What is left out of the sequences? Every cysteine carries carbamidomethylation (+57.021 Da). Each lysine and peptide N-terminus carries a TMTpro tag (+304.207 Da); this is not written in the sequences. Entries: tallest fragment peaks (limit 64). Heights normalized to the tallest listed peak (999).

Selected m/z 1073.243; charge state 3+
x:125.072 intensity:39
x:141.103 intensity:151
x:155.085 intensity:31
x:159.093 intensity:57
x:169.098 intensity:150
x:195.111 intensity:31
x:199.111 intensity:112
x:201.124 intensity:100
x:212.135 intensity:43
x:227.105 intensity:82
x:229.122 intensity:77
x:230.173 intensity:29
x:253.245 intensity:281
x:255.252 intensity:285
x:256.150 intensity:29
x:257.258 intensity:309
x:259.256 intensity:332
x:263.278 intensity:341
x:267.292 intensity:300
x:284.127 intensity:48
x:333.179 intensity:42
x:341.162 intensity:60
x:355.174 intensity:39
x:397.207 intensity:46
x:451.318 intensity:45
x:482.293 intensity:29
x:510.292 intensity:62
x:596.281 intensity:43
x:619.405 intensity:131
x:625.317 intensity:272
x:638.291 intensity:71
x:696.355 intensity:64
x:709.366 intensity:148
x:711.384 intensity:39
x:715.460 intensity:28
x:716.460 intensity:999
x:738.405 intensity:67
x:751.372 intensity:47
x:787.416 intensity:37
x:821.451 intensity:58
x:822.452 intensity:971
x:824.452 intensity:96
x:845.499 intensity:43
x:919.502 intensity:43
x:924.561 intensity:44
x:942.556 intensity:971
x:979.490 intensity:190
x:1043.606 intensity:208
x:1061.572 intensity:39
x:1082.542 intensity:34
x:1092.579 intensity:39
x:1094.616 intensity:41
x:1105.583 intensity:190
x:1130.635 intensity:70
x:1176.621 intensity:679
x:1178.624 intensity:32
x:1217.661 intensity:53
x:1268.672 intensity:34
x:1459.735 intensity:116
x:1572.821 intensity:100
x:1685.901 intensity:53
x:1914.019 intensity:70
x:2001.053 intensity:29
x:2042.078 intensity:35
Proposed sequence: CMLLPWAPADLLDLSSSTPEPPAK
Conf.: 99%
Not ruled out: none found
Explained intensity: 64%
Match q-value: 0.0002
Source protein: Tubulin tyrosine ligase-like family, member 12 (Ttll12, G3HXU0)
Residues: 265-288
Protein's organism: Cricetulus griseus
Precursor neutral mass: 3216.707 Da
Labelled peaks: 716.460: y4; 942.556: y6; 822.452: b4; 1176.621: b7; 625.317: internal-PADLLD; 1043.606: y7; 1105.583: b6; 141.103: internal-AP-CO; 169.098: internal-AP; 709.366: b3; 619.405: y3; 1459.735: b10; 201.124: internal-LS; 1572.821: b11; 638.291: internal-PWAPAD; 1130.635: y8; 1914.019: b14; 510.292: internal-PADLL; 159.093: immonium W; 1217.661: y9; 1685.901: b12; 397.207: internal-PADL; 451.318: y1; 919.502: b5; 596.281: b2; 845.499: y5; 355.174: internal-PWA; 2042.078: y17; 195.111: internal-PP; 2001.053: b15

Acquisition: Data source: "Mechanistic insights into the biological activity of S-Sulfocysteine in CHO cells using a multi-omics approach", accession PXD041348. The origin of the sample is Cricetulus griseus. Sample conditions: run type: fraction series; strain: CHO-K1 GS; material: cells; extract: tryptic peptides, high pH reversed-phase fraction; fraction: fraction 4. Digestion was done with trypsin. Mass spectrometer used: timsTOF Pro.